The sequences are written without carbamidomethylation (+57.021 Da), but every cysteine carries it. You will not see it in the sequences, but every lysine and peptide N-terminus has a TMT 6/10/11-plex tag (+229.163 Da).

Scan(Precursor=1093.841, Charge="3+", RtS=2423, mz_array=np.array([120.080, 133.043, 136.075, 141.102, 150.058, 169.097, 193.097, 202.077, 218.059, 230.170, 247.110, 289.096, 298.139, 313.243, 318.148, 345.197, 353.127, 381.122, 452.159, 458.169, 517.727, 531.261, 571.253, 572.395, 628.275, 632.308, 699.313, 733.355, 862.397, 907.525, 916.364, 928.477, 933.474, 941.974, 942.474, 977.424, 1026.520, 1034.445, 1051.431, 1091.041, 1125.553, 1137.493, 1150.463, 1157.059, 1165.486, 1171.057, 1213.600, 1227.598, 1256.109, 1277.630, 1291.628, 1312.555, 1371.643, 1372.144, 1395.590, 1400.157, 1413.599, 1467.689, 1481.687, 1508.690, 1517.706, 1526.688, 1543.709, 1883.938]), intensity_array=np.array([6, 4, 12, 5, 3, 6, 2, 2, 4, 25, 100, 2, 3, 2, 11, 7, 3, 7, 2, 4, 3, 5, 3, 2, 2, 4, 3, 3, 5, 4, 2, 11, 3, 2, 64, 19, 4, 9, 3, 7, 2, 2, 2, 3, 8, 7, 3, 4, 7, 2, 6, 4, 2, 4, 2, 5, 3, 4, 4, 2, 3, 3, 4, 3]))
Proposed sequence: DGETTEDGMFTLKPAECLGACGYAPM (confidence 0.99)
Molecular formula: C134[13C]8H221N31[15N]2O47S4 | Theoretical neutral mass: 3278.5010 Da | Cleavages seen: 23 of 25 | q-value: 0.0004 | Neutral mass: 3278.501 Da | Specificity: one end was not made by the enzyme
Assignments:
- 150.058: y(1)
- 247.110: y(2)
- 318.148: y(3)
- 345.197: b(1)
- 531.261: b(3)
- 632.308: b(4)
- 733.355: b(5)
- 862.397: b(6)
- 977.424: b(7)
- 1034.445: b(8)
- 1165.486: b(9)
- 1312.555: b(10)
- 1413.599: b(11)
- 1526.688: b(12)
- 1883.938: b(13)
- 942.474: b(13)^2+
- 1026.520: b(15)^2+
- 1091.041: b(16)^2+
- 1171.057: b(17)^2+
- 1227.598: b(18)^2+
- 1256.109: b(19)^2+
- 1291.628: b(20)^2+
- 1371.643: b(21)^2+
- 1400.157: b(22)^2+
- 1481.687: b(23)^2+
- 1395.590: b(11)-H2O
- 933.474: b(13)-H2O^2+
- 1137.493: a(9)
- 141.102: int(PA-CO)
- 169.097: int(PA)
- 218.059: int(CG)
- 289.096: int(GAC)
- 298.139: int(PAE)
- 381.122: int(CGY)
- 452.159: int(ACGY)
- 458.169: int(PAEC)
- 571.253: int(PAECL)
- 572.395: int(TLK)
- 628.275: int(PAECLG)
- 120.080: imm(F)
- 133.043: imm(C(cam))
- 136.075: imm(Y)
- 230.170: intact tag
- 1372.144: b(21)^2+ iso1

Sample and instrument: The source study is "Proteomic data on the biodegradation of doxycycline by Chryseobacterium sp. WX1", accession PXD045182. The sample under study is from Chryseobacterium sp. P567. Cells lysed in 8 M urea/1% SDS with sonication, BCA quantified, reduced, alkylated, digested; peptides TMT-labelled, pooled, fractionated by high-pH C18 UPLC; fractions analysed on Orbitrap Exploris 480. Sample conditions: strain: WX1; material: cells; time: 24 h; medium: doxycycline degradation medium. Proteins were proteolysed with trypsin. Instrument and fragmentation method: Orbitrap Exploris 480, HCD.